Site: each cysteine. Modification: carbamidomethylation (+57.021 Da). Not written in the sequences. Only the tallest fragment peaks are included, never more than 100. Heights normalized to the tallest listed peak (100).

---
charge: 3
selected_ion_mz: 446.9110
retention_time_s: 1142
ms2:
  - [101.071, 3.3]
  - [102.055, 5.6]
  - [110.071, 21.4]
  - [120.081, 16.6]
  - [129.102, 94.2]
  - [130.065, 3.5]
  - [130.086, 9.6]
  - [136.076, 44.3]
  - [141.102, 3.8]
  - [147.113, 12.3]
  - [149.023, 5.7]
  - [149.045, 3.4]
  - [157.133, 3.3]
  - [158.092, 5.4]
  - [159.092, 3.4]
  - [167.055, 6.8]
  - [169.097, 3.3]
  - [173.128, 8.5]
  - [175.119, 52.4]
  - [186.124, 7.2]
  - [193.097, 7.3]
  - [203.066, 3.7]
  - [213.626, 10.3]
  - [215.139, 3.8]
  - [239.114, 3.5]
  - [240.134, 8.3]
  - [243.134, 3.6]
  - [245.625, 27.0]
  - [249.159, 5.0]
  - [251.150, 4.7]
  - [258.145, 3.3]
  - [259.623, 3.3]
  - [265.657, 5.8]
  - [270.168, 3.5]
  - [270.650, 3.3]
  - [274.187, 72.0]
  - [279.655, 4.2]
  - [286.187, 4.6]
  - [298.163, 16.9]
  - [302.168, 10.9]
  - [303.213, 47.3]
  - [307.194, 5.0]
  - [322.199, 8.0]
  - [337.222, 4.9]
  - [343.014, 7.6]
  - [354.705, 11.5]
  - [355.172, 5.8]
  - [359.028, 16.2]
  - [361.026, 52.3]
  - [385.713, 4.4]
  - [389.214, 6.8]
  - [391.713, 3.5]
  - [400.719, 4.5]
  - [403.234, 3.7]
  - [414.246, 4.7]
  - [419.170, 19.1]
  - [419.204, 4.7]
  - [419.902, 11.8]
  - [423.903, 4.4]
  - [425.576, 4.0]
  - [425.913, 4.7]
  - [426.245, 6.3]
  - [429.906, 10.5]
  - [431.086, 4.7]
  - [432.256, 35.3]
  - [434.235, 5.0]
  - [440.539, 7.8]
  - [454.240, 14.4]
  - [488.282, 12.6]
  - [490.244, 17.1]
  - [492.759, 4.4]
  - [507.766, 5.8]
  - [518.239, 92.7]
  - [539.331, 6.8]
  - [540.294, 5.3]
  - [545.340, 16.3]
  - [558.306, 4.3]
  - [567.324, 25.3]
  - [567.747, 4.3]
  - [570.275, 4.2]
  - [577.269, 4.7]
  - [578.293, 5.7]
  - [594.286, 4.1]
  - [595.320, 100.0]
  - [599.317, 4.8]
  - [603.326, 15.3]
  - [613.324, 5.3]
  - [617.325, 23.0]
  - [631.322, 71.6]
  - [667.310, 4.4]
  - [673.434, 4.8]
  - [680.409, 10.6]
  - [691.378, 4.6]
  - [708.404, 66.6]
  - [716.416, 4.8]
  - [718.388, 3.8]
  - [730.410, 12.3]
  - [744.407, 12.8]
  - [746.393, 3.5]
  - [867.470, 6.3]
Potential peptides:
1. M(+15.99)RDVILYEKR [very strong, 99%]
Mods: oxidation on M1
Precursor error: -1.0 ppm
Matched intensity: 52%
Bond coverage: 7 of 9
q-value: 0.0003
Observed mass: 1337.711 Da
Ions assigned:
y4	595.320
b4	518.239
b5	631.322
y5	708.404
y1	175.119
y2	303.213
imm. Y	136.076
y3	432.256
b5-CH4SO	567.324
b3	419.170
a4	490.244
y4^2	298.163
a5	603.326
b7^2	454.240
b6	744.407
y5^2	354.705
b6-CH4SO	680.409
internal-EK-H2O	240.134
prec-CH4SO^3 M+2	426.245
b3-CH4SO	355.172
y4-NH3	578.293
imm. E	102.055
y1-NH3	158.092
a6	716.416
y3-H2O	414.246
prec-CH4SO^3 M+1	425.913
y5-NH3	691.378
y2-NH3	286.187
prec-CH4SO^3	425.576
b4^2	259.623
internal-EK	258.145

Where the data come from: Proteolysis: trypsin. Instrument for these spectra: Q Exactive HF-X.